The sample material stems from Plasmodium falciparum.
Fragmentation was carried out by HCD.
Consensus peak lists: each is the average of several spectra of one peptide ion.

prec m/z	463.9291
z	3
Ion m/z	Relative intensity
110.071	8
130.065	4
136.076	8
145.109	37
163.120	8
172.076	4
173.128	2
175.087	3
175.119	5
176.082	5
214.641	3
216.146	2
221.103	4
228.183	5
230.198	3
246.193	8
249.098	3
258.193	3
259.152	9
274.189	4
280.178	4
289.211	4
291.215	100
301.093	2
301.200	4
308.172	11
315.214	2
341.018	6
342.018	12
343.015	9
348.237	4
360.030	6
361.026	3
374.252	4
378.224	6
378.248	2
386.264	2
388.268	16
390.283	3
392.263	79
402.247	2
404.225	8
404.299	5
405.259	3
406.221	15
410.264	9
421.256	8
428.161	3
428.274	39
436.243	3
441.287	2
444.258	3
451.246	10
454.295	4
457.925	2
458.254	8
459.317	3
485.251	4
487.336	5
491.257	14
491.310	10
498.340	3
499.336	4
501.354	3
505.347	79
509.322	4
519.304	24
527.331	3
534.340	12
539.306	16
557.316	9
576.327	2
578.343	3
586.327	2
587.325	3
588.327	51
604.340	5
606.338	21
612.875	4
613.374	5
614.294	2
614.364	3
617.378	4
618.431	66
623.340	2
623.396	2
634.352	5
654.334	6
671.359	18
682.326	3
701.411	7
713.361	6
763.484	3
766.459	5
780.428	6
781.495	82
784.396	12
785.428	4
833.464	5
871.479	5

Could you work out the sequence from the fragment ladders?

Precursor at m/z 463.9291 and 3+, hence neutral mass 1388.765 Da.

y ladder as read from the C-terminus, with water plus a proton (19.018) as the base:
y1 291.215: +272.197 = K(+144.10)
y2 428.274: +137.059 = H
y3 557.316: +129.042 = E
y4 671.359: +114.043 = N
y6 871.479: +200.120 = a gap, perhaps L/I + S, or T + V
Going from the last y ion to the whole peptide (MH+): 518.29 = an unassigned stretch

b-ion series, N-terminus onward, starting at 1.007 (a proton):
b1 259.152: +258.145 = N with the terminal +144.10
b2 406.221: +147.069 = F
b3 519.304: +113.083 = L/I
b4 606.338: +87.034 = S
b6 833.464: +227.126 = a gap, perhaps A + R, or L/I + N, or Q + V
From the last b ion to the whole peptide (MH+, less water): 538.30 = an unassigned stretch

From b 606.338, y 671.359 and the neutral mass: 113.08 = L/I

The peptide matched here is (+144.10)-NFISINEHK(+144.10); its mass is calculated as 1388.766 Da. Caveat: nothing in these steps tells L from I.

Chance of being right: 0.99
Assignments:
| m/z | ion |
|---|---|
| 291.215 | y1 |
| 588.327 | b4-H2O |
| 428.274 | y2 |
| 145.109 | cleaved tag |
| 519.304 | b3 |
| 606.338 | b4 |
| 671.359 | y4 |
| 539.306 | y3-H2O |
| 406.221 | b2 |
| 491.310 | a3 |
| 557.316 | y3 |
| 259.152 | b1 |
| 410.264 | y2-H2O |
| 110.071 | H immonium |
| 458.254 | precursor-NH3^3+ |
| 701.411 | b5-H2O |
| 654.334 | y4-NH3 |
| 378.224 | a2 |
| 871.479 | y6 |
| 833.464 | b6 |
| 274.189 | y1-NH3 |
| 578.343 | a4 |
| 436.243 | y6^2+ |
| 214.641 | y2^2+ |
| 457.925 | precursor-H2O^3+ |